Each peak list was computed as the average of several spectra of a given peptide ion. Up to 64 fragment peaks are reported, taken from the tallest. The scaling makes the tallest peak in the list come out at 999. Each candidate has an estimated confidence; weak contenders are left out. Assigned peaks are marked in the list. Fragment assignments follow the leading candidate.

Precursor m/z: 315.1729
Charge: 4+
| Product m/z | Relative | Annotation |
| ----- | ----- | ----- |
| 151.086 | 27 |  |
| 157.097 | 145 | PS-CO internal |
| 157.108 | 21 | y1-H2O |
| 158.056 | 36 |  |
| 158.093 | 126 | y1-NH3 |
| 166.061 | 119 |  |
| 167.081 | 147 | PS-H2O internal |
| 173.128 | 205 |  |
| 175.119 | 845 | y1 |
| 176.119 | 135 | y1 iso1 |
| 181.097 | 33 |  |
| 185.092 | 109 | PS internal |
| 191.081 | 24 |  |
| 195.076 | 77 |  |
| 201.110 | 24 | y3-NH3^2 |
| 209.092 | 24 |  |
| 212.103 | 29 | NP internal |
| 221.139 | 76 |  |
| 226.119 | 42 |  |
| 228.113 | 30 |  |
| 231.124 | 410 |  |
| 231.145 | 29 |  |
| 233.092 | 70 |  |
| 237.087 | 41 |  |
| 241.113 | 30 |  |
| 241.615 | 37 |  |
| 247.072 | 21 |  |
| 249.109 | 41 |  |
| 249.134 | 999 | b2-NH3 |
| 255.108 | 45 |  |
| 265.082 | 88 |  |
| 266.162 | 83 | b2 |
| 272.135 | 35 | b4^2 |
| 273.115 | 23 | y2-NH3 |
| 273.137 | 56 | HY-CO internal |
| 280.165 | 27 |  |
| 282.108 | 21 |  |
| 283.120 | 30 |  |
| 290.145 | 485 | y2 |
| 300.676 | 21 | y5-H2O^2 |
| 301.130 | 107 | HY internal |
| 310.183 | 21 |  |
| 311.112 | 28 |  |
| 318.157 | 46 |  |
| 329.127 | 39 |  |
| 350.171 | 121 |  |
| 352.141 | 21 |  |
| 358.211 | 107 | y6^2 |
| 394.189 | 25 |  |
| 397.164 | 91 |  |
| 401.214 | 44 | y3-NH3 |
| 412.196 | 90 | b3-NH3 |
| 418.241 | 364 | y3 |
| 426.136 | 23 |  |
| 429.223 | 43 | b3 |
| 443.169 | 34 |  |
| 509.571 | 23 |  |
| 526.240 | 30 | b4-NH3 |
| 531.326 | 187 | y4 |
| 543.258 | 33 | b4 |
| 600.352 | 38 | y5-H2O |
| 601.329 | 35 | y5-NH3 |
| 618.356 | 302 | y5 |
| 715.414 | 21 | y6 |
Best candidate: KHYNPSLKDR (secure)
Modified residues: none; Chemical formula: C55H88N18O16; Calculated monoisotopic mass: 1256.6626 Da; Backbone bonds with an ion: 8 of 9

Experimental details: Fragmentation by HCD.